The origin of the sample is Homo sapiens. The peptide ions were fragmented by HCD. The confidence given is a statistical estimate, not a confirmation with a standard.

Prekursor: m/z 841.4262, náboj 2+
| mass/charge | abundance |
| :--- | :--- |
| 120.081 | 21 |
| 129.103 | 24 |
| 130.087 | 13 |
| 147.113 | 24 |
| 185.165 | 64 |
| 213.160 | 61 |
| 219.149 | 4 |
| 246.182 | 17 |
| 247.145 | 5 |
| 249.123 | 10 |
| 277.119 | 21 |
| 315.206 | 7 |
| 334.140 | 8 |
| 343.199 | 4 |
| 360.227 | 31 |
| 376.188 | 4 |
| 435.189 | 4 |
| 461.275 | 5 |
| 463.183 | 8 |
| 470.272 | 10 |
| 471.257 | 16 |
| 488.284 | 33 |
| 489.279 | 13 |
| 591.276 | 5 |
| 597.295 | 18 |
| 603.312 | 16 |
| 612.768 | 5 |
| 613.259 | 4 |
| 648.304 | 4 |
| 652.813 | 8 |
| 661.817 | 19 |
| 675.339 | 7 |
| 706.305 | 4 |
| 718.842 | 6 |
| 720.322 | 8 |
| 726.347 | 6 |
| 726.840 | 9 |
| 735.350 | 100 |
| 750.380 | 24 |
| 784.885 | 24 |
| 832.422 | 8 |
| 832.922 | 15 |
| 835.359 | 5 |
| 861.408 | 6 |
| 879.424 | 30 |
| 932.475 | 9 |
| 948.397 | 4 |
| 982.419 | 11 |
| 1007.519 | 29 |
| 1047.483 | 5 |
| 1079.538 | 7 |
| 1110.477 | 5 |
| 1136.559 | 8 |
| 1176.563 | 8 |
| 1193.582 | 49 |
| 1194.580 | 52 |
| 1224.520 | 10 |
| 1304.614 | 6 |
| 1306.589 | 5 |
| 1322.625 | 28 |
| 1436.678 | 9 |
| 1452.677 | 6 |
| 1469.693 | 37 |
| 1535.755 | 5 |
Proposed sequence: IVFEGEKEFDQNVK
Posterior probability: 99%
Modifications: none; Theoretical neutral mass: 1680.8359 Da; Explained intensity: 90%; Bonds covered: 13 of 13; Organism: Homo sapiens; Observed mass: 1680.838 Da
Annotation: 120.081 [immonium F], 129.103 [y1-H2O], 130.087 [y1-NH3], 147.113 [y1], 185.165 [a2], 213.160 [b2], 219.149 [VF-CO internal], 246.182 [y2], 247.145 [VF internal], 249.123 [FE-CO internal], 277.119 [FE internal], 334.140 [FEG internal], 343.199 [y3-NH3], 360.227 [b3], 376.188 [VFE internal], 463.183 [FEGE internal], 470.272 [y4-H2O], 471.257 [b4-H2O], 488.284 [y4], 597.295 [y10^2+], 603.312 [y5], 652.813 [b11-H2O^2+], 661.817 [b11^2+], 675.339 [b6], 718.842 [b12^2+], 726.347 [y12-H2O^2+], 726.840 [y12-NH3^2+], 735.350 [y12^2+], 750.380 [y6], 784.885 [y13^2+], 832.422 [precursor-H2O^2+], 832.922 [precursor-H2O^2+ isotope], 861.408 [y7-H2O], 879.424 [y7], 932.475 [b8], 1007.519 [y8], 1079.538 [b9], 1136.559 [y9], 1176.563 [b10-H2O], 1193.582 [y10], 1194.580 [b10], 1304.614 [b11-H2O], 1322.625 [b11], 1436.678 [b12], 1452.677 [y12-NH3], 1469.693 [y12], 1535.755 [b13]